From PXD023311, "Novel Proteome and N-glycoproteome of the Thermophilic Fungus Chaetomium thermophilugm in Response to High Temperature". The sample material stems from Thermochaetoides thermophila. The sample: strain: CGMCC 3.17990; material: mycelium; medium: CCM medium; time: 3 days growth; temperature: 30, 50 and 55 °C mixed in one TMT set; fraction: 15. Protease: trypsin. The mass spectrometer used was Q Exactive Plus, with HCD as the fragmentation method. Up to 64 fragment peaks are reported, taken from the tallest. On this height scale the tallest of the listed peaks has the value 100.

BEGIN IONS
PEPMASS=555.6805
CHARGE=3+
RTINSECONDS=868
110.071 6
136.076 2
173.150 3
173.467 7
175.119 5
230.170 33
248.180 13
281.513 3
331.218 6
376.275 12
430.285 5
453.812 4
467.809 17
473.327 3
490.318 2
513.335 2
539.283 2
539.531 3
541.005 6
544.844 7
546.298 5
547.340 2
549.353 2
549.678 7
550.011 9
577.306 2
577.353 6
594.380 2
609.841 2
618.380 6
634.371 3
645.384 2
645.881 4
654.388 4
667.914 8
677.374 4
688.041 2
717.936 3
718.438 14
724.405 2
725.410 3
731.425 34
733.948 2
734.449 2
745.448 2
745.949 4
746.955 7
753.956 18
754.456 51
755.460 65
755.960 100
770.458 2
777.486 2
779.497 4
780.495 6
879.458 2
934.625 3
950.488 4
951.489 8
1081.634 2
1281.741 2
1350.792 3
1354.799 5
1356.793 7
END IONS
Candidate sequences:
* [+229.1629]-TVFK[+229.1629]PGSNK[+229.1629], 99%
Molecular formula: C68[13C]12H132N15[15N]3O19
Monoisotopic mass: 1664.0230 Da
Precursor mass error: -2.0 ppm
Bonds covered: 8 of 8
Protein match: dolichyl-phosphate beta-glucosyltransferase (CTHT_0032790, G0S5F6)
Species: Chaetomium thermophilum
Precursor neutral mass: 1664.020 Da
Annotation:
- 376.275: y1+
- 490.318: y2+
- 634.371: y4+
- 731.425: y5+
- 618.380: y7++
- 667.914: y8++
- 331.218: b1+
- 430.285: b2+
- 577.353: b3+
- 467.809: b4++
- 544.844: b6++
- 645.384: b8++
- 549.678: p-H2O+++
- 230.170: intact tag
- 550.011: p-H2O+++ iso1